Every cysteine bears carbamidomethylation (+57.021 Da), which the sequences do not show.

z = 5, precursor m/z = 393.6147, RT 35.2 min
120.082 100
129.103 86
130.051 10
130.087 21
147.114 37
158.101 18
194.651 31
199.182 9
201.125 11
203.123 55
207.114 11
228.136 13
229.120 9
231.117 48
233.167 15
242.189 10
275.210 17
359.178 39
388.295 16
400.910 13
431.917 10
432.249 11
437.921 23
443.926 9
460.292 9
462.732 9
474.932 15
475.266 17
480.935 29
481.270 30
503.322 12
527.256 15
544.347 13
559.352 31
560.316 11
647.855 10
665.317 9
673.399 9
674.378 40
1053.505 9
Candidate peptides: {"MVQFEENGRKEIDIKK": 0.99}
Modified residues: none | Theoretical neutral mass: 1963.0197 Da | Mass error: +8.9 ppm | Explained intensity: 59% | Backbone bonds with an ion: 8 of 15 | Species: Homo sapiens | Precursor neutral mass: 1963.037 Da | Stretches of unproven order: M1-V2, F4-E5, N7-I12
Identified fragments: 120.082: F immonium; 129.103: y1-H2O+; 130.087: y1-NH3+; 147.114: y1+; 194.651: y3++; 201.125: internal ID-CO; 203.123: a2+; 228.136: internal VQ; 229.120: internal ID; 231.117: b2+; 242.189: internal IK; 275.210: y2+; 359.178: b3+; 388.295: y3+; 400.910: y10+++; 443.926: y11+++; 503.322: y4+

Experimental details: Sample: Homo sapiens. Digestion of the proteins employed trypsin. MS/MS fragmentation: HCD.